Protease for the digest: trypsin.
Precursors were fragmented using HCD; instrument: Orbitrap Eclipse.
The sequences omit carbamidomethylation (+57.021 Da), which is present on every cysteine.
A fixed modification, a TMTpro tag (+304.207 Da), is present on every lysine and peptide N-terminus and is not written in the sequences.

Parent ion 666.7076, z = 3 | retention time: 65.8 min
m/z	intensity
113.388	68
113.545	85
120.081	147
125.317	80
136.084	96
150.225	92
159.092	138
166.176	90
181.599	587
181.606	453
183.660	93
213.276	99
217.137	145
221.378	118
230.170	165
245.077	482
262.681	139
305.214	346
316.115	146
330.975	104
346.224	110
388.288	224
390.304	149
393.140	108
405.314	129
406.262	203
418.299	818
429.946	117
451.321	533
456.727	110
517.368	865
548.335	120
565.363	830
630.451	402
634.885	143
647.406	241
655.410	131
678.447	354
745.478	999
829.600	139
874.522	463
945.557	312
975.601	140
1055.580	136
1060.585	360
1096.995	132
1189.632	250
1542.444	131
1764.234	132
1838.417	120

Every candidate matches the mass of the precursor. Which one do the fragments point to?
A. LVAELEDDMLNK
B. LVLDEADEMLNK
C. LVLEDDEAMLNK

Select B (LVLDEADEMLNK).

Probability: 0.99
Labelled peaks:
DE internal: 245.08
cleaved tag: 305.21
DEA internal: 316.12
a1+: 390.30
b1+: 418.30
y1+: 451.32
b2+: 517.37
y2-NH3+: 548.34
y2+: 565.36
b3+: 630.45
y3+: 678.45
b4+: 745.48
b5+: 874.52
b6+: 945.56
b7+: 1060.59
b8+: 1189.63